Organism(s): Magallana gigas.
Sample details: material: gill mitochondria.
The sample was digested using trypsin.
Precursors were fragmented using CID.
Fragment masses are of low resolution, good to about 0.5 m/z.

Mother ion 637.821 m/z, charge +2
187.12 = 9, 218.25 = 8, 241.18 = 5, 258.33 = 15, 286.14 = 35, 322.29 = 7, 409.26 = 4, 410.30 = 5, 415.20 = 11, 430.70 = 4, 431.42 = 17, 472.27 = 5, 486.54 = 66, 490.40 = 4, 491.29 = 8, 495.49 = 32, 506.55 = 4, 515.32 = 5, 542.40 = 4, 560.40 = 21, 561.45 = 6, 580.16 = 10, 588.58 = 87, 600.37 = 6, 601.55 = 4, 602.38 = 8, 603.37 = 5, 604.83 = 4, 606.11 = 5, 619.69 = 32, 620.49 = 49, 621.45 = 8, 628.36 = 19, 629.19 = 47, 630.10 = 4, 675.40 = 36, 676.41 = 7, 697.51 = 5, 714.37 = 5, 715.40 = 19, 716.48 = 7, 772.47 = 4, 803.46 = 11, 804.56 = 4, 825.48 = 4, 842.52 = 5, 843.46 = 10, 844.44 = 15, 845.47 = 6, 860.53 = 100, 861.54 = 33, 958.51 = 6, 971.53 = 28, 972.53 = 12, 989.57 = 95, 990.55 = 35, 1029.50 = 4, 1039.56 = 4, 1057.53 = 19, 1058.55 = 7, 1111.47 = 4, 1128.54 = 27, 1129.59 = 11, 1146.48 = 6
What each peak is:
- 218.25: y2 +AK
- 431.42: y4 +NV
- 560.40: y5 +E
- 675.40: y6 +D
- 803.46: y7 +K
- 860.53: y8 +G
- 989.57: y9 +E
- 495.49: y9^2
- 588.58: y10^2 +W
- 286.14: b2 +VW
- 415.20: b3 +E
- 472.27: b4 +G
- 600.37: b5 +K
- 715.40: b6 +D
- 844.44: b7 +E
- 958.51: b8 +N
- 1057.53: b9 +V
- 1128.54: b10 +A
- 542.40: y5-18
- 842.52: y8-18
- 843.46: y8-17
- 971.53: y9-18
- 697.51: b6-18
- 1039.56: b9-18
- 1111.47: b10-17
- 258.33: a2
- 629.19: prec-18^2
- 561.45: y5 13C
- 676.41: y6 13C
- 716.48: b6 13C
- 804.56: y7 13C
- 845.47: b7 13C
- 861.54: y8 13C
- 990.55: y9 13C
- 1058.55: b9 13C
- 1129.59: b10 13C
Plausible peptides:
- VWEGKDENVAK 0.99
Molecular formula: C56H87N15O19 | Matched intensity: 72% | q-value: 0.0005 | Residues the ladder does not order: none